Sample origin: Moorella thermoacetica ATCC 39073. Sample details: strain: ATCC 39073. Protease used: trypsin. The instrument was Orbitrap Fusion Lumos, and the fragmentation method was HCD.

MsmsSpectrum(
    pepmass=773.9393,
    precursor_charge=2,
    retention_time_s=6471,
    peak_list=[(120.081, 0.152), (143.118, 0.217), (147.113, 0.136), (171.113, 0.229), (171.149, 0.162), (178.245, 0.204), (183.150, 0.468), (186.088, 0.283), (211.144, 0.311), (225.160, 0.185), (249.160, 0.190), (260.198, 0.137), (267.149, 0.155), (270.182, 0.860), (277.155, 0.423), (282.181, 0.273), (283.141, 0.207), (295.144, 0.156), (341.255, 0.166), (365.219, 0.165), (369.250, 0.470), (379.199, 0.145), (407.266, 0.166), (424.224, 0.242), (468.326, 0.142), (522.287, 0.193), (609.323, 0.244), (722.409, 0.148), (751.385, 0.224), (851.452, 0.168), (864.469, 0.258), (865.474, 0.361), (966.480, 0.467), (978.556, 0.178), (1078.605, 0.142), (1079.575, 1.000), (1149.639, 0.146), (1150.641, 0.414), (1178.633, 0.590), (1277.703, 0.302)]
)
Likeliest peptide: GLVVVIDEISDFLK [confident]
Mods: none; Formula: C72H119N15O22; Explained intensity: 40%; Cleavages seen: 10 of 13; Protein match: AAA+ ATPase domain-containing protein (Moth_0638, Q2RKS3); Residues: 166-179; Organism: Moorella thermoacetica; Neutral mass: 1545.864 Da; Stretches of unproven order: G1-L2, V5-I6, S10-D11
Marked peaks: 120.081 imm F; 143.118 a2; 147.113 y1; 171.113 b2; 260.198 y2; 270.182 b3; 341.255 a4; 369.250 b4; 407.266 y3; 609.323 y5; 722.409 y6; 851.452 y7; 966.480 y8; 1178.633 y10; 1277.703 y11
Looks chimeric with: ANPLATILSAAMMLK, 2+, precursor 772.93. Ions: 186.088 b2; 283.141 b3; 751.385 y7; 864.469 y8; 1078.605 y10; 1149.639 y11